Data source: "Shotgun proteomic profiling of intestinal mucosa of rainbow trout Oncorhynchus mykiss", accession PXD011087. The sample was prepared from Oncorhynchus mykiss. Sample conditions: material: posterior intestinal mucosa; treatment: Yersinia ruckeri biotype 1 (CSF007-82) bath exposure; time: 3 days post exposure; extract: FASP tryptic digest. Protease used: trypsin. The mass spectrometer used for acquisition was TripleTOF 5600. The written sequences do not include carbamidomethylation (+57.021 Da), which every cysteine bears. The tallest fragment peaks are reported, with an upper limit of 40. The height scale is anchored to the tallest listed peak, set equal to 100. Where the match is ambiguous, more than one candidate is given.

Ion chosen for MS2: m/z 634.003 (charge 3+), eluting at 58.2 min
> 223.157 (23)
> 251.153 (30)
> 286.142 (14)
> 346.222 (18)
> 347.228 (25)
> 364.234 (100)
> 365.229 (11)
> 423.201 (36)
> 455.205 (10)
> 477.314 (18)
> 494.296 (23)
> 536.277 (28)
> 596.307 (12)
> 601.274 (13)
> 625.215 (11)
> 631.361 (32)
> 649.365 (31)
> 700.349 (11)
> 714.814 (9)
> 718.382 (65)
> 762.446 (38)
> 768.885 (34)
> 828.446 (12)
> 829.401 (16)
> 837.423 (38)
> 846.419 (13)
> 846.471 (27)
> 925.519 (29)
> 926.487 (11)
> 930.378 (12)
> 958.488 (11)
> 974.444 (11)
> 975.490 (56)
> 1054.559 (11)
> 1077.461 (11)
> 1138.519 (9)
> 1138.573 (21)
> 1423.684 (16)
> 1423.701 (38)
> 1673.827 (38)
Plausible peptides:
* LLHIGDIYEQSHFTVK | 99%
Modified residues: none
Formula: C88H134N22O25
Theoretical neutral mass: 1898.9890 Da
Intensity explained: 69%
Bonds covered: 12 of 15
Organism: Oncorhynchus mykiss
Order taken from the database: G5-D6, T14-K16
Annotated peaks: b3 at 364.234; y6 at 718.382; y8 at 975.490; b7 at 762.446; y14 at 1673.827; y14++ at 837.423; internal HIGD at 423.201; y13++ at 768.885; y5 at 631.361; b6 at 649.365; b8 at 925.519; y3 at 347.228; y4 at 494.296; y9 at 1138.573; b3-H2O at 346.222; b4 at 477.314; y12 at 1423.684; internal IGD at 286.142; y7-H2O at 828.446; y15+++ at 596.307; b9 at 1054.559